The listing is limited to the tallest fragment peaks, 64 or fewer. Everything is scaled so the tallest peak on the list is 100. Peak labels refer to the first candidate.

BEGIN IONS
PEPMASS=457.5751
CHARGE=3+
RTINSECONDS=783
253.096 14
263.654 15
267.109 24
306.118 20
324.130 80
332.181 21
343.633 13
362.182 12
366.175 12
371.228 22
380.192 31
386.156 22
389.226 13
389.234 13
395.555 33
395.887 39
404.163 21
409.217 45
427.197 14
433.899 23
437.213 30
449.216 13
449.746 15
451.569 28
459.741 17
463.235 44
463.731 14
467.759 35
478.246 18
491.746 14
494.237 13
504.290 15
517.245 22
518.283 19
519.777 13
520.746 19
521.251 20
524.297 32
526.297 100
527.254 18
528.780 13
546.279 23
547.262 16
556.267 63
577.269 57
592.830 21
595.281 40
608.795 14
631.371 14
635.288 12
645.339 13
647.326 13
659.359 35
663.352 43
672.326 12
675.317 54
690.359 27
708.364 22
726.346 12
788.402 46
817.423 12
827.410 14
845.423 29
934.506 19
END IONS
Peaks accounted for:
  263.654 y4++
  267.109 int HE
  306.118 b3-H2O
  324.130 b3
  332.181 y5++
  362.182 int HEI-H2O
  366.175 int DHI
  371.228 y3-H2O
  380.192 int HEI
  386.156 int HHE-H2O
  389.234 y3
  395.555 y10+++
  395.887 y10+++ M+1
  404.163 int HHE
  409.217 a4
  433.899 y11+++
  437.213 b4
  451.569 precursor-H2O+++
  467.759 y8++
  491.746 b9++
  494.237 b5
  524.297 y9++
  526.297 y4
  547.262 b10-H2O++
  556.267 b10++
  577.269 b6-H2O
  592.830 y10++
  595.281 b6
  645.339 y5-H2O
  663.352 y5
  690.359 b7-H2O
  708.364 b7
  827.410 b8-H2O
  845.423 b8
  934.506 y8
Putative peptide: ADHIGTIHHEIK (very likely); ADHLGTIHHEIK (long shot)
Molecular formula: C60H95N19O18 | Calculated monoisotopic mass: 1369.7102 Da | Mass error: -4.9 ppm | Neutral mass: 1369.703 Da | Residues the ladder does not order: I11-K12

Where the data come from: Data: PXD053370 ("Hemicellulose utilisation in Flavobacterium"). Organism of origin: Flavobacterium sp. F52. Sample conditions: strain: DSM2064 (UW101); material: whole cells; medium: minimal A medium with xyloglucan. Cleaved with trypsin. Measurements were performed with Orbitrap Fusion as the instrument.